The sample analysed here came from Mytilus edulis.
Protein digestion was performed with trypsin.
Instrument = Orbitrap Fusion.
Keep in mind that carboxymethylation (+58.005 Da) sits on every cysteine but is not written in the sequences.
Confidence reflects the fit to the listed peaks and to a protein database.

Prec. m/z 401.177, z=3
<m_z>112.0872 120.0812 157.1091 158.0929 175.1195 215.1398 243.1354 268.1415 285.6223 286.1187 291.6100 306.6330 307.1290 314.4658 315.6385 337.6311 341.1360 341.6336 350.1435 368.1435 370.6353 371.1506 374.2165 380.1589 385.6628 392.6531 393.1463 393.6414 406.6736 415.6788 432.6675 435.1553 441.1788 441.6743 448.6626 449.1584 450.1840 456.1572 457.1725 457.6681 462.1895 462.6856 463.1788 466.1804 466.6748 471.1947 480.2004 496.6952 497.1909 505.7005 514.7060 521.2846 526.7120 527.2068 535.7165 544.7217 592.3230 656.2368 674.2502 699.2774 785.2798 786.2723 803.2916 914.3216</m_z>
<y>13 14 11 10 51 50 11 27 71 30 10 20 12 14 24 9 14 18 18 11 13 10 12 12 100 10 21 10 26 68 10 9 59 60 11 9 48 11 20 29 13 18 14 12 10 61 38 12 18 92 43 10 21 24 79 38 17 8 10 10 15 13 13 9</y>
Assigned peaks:
- 175.1195: y1 +R
- 374.2165: y3 +AQ
- 521.2846: y4 +F
- 592.3230: y5 +A
- 380.1589: y6²⁺ +E[+37.9469]
- 415.6788: y7²⁺ +A
- 480.2004: y8²⁺ +E
- 544.7217: y9²⁺ +E
- 243.1354: b2 +LE
- 157.1091: y1-H2O
- 158.0929: y1-NH3
- 371.1506: y6-H2O²⁺
- 406.6736: y7-H2O²⁺
- 471.1947: y8-H2O²⁺
- 535.7165: y9-H2O²⁺
- 215.1398: a2
- 112.0872: immonium R-NH3
- 120.0812: immonium F
Sequence: LEEAEAFAQR with a calcium ion in place of two protons (+37.947 Da); the site is not settled
ID confidence: 90%
Protein: Paramyosin (MEDL_24660, A0A8S3RM96)
Observed mass: 1200.509 Da